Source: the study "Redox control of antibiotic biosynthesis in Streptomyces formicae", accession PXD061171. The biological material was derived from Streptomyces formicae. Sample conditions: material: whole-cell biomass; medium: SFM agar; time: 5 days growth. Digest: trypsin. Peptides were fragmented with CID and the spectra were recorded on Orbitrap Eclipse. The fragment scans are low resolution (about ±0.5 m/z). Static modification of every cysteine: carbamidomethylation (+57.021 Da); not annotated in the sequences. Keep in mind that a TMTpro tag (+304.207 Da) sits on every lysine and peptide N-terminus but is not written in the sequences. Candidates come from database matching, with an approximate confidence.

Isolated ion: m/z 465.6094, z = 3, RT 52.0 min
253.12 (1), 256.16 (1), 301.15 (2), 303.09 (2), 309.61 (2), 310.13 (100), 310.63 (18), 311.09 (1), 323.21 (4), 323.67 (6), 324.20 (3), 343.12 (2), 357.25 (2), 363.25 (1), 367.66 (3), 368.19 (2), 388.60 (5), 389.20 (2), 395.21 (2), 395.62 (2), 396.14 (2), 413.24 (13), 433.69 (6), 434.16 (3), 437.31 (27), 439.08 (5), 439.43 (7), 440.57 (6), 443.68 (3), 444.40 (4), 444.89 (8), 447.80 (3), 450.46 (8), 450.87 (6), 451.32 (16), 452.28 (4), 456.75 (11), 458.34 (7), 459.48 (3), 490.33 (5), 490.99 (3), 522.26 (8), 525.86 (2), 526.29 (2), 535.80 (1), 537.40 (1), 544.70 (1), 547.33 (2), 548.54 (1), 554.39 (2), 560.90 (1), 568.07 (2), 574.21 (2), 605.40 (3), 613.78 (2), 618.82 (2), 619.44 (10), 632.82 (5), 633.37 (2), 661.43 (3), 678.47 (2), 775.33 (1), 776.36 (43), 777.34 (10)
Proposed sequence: ELGGDPAK (prob. 99%)
Monoisotopic mass: 1393.8062 Da
Intensity explained: 53%
Cleavages seen: 4 of 7
Measured neutral mass: 1393.806 Da
Order not fixed by the main ion series: E1-G4
Ion assignments: 451.32 is y_1 | 522.26 is y_2 | 619.44 is y_3 | 310.13 is y_3++ | 367.66 is y_4++ | 661.43 is b_4 | 776.36 is b_5 | 437.31 is b_6++ | 452.28 is y_1 13C | 777.34 is b_5 13C